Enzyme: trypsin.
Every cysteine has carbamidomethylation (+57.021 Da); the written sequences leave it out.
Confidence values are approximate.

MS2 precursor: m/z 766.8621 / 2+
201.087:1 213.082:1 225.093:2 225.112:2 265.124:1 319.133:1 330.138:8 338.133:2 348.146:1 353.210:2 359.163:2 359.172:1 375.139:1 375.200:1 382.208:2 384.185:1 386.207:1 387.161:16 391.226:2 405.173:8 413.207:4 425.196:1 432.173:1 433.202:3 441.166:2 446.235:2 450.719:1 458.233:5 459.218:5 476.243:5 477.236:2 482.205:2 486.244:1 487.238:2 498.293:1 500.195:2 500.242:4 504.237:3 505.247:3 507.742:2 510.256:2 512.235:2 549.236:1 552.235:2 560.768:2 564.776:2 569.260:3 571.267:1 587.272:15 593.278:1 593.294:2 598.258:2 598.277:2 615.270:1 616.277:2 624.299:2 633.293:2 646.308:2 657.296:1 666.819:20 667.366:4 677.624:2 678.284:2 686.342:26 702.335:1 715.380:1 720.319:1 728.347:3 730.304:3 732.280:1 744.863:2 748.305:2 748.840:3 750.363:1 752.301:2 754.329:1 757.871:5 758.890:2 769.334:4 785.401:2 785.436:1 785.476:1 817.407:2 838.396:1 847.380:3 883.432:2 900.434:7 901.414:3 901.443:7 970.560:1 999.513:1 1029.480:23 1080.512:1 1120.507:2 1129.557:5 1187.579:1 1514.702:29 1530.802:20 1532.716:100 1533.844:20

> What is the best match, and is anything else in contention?
EAFGVEDVVSSHEK, near certain, 99%

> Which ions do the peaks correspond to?
413.21	y3
500.24	y4
587.27	y5
686.34	y6
785.40	y7
900.43	y8
450.72	y8(2+)
1029.48	y9
564.78	y10(2+)
593.29	y11(2+)
666.82	y12(2+)
702.34	y13(2+)
201.09	b2
348.15	b3
405.17	b4
504.24	b5
633.29	b6
748.31	b7
847.38	b8
1120.51	b11
569.26	y5-18
330.14	b3-18
387.16	b4-18
615.27	b6-18
730.30	b7-18
476.24	a5
1532.72	parent
375.20	int(AFGV)
433.20	int(FGVE)
441.17	int(SSHE)
901.44	y8 iso1

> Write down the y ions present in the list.
y3, y4, y5, y6, y7, y8, y9, y10, y11, y12 and y13.

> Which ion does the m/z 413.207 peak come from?
The ion observed at m/z 413.207 is y3. It represents the last 3 residues (HEK), charge 1+.

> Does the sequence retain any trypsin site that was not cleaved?
No missed cleavages.

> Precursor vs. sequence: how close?
Since the calculated m/z is 766.8650, the error works out to -3.8 ppm.